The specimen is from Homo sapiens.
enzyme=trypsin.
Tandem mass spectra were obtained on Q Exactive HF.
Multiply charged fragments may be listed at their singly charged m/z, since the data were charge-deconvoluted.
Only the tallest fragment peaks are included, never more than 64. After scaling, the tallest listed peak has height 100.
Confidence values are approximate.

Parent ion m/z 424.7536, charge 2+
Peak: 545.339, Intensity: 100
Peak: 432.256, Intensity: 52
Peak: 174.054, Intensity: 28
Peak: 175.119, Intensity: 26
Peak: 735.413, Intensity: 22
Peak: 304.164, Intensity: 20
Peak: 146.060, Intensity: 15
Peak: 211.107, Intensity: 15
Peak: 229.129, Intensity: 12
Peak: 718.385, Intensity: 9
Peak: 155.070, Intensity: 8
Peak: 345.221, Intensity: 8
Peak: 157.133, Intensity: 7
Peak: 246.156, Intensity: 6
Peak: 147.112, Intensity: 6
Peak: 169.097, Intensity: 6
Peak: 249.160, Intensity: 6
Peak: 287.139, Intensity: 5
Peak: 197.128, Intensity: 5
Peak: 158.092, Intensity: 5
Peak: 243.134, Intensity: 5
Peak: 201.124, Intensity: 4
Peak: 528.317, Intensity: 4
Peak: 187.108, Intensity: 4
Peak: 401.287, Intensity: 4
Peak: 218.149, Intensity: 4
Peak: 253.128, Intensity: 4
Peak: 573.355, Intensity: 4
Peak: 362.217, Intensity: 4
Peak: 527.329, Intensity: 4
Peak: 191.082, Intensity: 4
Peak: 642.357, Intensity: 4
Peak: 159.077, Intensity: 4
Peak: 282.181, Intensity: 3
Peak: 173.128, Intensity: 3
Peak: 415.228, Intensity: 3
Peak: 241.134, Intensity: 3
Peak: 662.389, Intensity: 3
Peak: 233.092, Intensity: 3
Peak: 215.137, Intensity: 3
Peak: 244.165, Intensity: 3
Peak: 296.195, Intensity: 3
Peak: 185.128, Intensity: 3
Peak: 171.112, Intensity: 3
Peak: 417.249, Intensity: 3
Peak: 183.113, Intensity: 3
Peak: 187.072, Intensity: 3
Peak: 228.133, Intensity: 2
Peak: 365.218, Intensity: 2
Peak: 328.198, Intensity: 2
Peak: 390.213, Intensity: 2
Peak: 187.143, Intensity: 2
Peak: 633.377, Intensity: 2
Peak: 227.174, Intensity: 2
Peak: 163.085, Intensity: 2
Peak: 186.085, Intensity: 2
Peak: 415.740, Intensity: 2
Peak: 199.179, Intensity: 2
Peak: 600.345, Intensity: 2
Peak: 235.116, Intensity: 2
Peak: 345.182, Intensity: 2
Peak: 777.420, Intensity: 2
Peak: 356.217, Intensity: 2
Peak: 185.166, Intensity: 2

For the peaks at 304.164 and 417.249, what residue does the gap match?
The step is 113.085; leucine or isoleucine (L/I) has residue mass 113.084 and matches it.

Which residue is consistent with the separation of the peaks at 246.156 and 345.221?
Here the gap is 99.065, a match for valine (V) with its residue mass of 99.068.

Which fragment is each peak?
* 175.119 = y(1) +R
* 246.156 = y(2) +A
* 345.221 = y(3) +V
* 432.256 = y(4) +S
* 545.339 = y(5) +I
* 735.413 = y(6) +W[Trp->Kynurenin]
* 304.164 = b(2) +LW[Trp->Kynurenin]
* 417.249 = b(3) +I
* 158.092 = y(1)-17
* 229.129 = y(2)-17
* 328.198 = y(3)-17
* 415.228 = y(4)-17
* 527.329 = y(5)-18
* 528.317 = y(5)-17
* 718.385 = y(6)-17
* 169.097 = int SV-18
* 171.112 = int VA
* 173.128 = int IS-28
* 183.113 = int IS-18
* 187.108 = int SV
* 201.124 = int IS

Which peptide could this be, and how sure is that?
LW[Trp->Kynurenin]ISVAR 0.90

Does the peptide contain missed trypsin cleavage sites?
Missed sites: 0.

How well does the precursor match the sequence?
Calculated m/z: 424.7531; error: +1.2 ppm.

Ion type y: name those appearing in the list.
y1, y2, y3, y4, y5 and y6.

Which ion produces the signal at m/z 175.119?
The peak at m/z 175.119 is assigned to y(1), which represents the last residue (R), charge 1+.